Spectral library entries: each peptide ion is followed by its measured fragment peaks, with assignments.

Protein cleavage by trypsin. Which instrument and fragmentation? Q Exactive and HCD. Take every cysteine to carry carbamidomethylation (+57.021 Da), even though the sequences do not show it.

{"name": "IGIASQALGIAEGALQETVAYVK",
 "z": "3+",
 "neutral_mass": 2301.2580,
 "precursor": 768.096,
 "mz_array": [171.113,175.119,183.112,185.128,185.165,199.180,201.087,201.123,207.112,215.139,228.134,229.118,235.108,242.149,246.181,258.108,284.196,287.135,313.186,325.187,327.239,329.145,334.177,341.145,409.244,439.230,460.248,480.281,512.235,528.278,579.349,641.362,680.395,793.455,809.439,811.467,920.473,924.548,937.499,1050.579],
 "intensity_array": [0.33,0.33,0.14,0.24,0.14,0.33,0.42,0.44,0.14,0.29,0.25,0.31,0.20,0.90,0.55,1.00,0.24,0.27,0.25,0.22,0.26,0.15,0.14,0.14,0.59,0.15,0.29,0.84,0.14,0.27,0.25,0.50,0.40,0.26,0.84,0.54,0.30,0.27,0.78,0.32],
 "assignment": ["b2","","int. TV-H2O","int. IA","","","int. AE","int. TV","int. AY-CO","","","","int. AY","int. LQ","y2","int. QE","b3","int. ASQ","int. QAL","","","int. AEGA","int. VAY","","y3","","y8-H2O^2","y4","","","y5","b7","y6","b9-H2O","y7","b9","y8-NH3","b10","y8","y9"]}
Posterior probability: 0.99